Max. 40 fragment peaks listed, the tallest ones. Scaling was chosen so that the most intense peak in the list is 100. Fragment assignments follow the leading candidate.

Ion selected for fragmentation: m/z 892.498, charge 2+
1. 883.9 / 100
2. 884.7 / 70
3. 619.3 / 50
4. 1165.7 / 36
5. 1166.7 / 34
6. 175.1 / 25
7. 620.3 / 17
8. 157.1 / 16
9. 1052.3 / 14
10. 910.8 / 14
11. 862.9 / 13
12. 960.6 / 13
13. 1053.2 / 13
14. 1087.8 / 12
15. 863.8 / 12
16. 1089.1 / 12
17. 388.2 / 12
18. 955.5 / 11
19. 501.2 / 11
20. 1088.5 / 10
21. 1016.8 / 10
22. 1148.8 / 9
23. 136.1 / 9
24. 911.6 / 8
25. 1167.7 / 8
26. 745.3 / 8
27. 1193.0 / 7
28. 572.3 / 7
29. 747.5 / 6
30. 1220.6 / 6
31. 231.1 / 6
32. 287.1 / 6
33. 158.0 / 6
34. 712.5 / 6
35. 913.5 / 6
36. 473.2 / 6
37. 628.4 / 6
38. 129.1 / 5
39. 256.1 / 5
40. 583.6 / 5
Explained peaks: 175.1 y1, 619.3 y5, 712.5 b6, 1165.7 b11, 583.6 b11^2, 157.1 y1-18, 287.1 y2-17, 1148.8 b11-17, 129.1 a1, 883.9 prec-18^2, 620.3 y5+i, 1166.7 b11+i
Likeliest peptide: RPVVLFGPIADIAMER
Assignment confidence: 0.60
Alternatives: something unlisted (0.40)
Measured neutral mass: 1782.981 Da

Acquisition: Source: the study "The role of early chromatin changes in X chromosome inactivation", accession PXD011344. Material from Mus musculus was analysed. Sample conditions: strain: TX1072 female embryonic stem cell line or derived clone; material: embryonic stem cell nuclear extract; extract: anti-FLAG immunoprecipitation, on-bead digest. The peptides come from proteins digested with trypsin. Note that the data were acquired on Orbitrap Fusion with HCD fragmentation. Low-resolution MS/MS; allow 0.5 m/z on fragment masses.